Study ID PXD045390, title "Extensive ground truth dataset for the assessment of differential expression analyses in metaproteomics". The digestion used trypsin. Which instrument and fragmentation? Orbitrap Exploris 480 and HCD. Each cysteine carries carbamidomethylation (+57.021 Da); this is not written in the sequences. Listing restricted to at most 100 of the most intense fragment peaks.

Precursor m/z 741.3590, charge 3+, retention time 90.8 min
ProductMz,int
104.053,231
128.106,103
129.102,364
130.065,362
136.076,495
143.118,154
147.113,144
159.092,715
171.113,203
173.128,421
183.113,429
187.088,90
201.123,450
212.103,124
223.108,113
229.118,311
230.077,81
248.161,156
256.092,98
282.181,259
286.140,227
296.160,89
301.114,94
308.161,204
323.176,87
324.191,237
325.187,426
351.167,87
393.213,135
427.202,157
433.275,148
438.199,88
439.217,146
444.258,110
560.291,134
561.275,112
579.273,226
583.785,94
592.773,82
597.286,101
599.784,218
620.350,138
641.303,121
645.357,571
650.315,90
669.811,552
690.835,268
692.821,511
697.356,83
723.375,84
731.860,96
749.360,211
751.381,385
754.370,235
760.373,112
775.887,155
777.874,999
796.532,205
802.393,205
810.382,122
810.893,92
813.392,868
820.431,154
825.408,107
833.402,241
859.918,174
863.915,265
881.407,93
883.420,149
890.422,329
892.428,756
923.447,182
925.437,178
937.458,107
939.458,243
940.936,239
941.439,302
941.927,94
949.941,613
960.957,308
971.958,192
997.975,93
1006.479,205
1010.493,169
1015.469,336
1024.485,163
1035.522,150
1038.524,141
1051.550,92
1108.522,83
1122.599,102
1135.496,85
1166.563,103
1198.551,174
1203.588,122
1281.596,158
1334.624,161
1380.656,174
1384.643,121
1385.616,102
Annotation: 147.113: y1 +K, 560.291: y4 +CRP, 697.356: y5 +H, 754.370: y6 +G, 825.408: y7 +A, 939.458: y8 +N, 1038.524: y9 +V, 1198.551: y10 +C, 599.784: y10++, 1384.643: y11 +W, 692.821: y11++, 749.360: y12++ +L, 777.874: y13++ +G, 813.392: y14++ +A, 863.915: y15++ +T, 892.428: y16++ +G, 949.941: y17++ +D, 1006.479: y18++ +L, 324.191: b3 +[Gln->pyro-Glu]-QVL, 439.217: b4 +D, 597.286: b6 +GT, 129.102: y1-H2O, 883.420: y16-H2O++, 940.936: y17-H2O++, 997.975: y18-NH3++, 579.273: b6-H2O, 650.315: b7-H2O, 183.113: a2, 143.118: int GL-CO, 171.113: int GL, 201.123: int LD-CO, 229.118: int LD, 286.140: int LDG, 159.092: imm(W), 941.439: y17-H2O++ isotope
Sequence: [Gln->pyro-Glu]-QVLDGTAGLWCVNAGHCRPK (confidence 0.99)
PTMs: cyclisation to pyroglutamate on the N-terminus
Chemical formula: C95H148N30O28S2
Theoretical neutral mass: 2221.0521 Da
Precursor error: +1.4 ppm
Bond coverage: 16 of 19
Probable co-eluting peptide: NPIPPTMWSYNDAVVDDKYDPDASKK (4+), giving 212.103: b2, 325.187: b3, 433.275: y4, 645.357: y6, 751.381: b7, 923.447: y8, 937.458: b8, 1024.485: b9, 1166.563: y10, 1281.596: y11, 1380.656: y12